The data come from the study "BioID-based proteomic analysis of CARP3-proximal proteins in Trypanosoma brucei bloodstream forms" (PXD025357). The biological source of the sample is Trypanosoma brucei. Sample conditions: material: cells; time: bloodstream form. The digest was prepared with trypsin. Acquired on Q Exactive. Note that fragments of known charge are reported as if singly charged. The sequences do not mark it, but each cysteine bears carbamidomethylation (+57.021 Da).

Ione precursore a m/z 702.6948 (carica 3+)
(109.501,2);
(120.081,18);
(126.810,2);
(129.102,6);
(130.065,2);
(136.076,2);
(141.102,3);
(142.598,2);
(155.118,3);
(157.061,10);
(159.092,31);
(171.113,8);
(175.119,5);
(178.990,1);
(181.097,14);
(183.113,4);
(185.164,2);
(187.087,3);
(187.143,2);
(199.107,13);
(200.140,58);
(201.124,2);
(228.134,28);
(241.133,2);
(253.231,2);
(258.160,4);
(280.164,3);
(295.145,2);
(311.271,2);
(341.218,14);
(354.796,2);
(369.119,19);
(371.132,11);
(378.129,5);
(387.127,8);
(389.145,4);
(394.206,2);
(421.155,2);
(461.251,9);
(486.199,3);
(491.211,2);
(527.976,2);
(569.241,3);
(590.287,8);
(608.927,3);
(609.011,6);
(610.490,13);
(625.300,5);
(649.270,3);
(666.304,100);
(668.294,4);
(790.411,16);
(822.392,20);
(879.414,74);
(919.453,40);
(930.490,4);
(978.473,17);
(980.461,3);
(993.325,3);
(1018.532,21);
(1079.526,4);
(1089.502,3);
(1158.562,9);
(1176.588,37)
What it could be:
1) NILVDDFLPTVGGVPCYAR (almost certain, 99%)
PTMs: only the fixed ones
Formula: C95H148N24O28S
Theoretical neutral mass: 2105.0616 Da
Explained intensity: 63%
Measured neutral mass: 2105.063 Da
Order not shown by the fragments: N1-I2, V4-L8, G13-V14, C16-A18
Ions assigned: y1 at 175.12, y4 at 569.24, y5 at 666.30, y7 at 822.39, y8 at 879.41, y9 at 978.47, y10 at 1079.53, y11 at 1176.59, b2 at 228.13, b3 at 341.22, b8 at 930.49, y5-NH3 at 649.27, y11-H2O at 1158.56, a2 at 200.14, internal PT-CO at 171.11, internal PT-H2O at 181.10, internal TV-H2O at 183.11, internal PT at 199.11, internal TV at 201.12, internal DDF at 378.13, internal PCY at 421.16, internal DDFL at 491.21, imm(F) at 120.08, imm(Y) at 136.08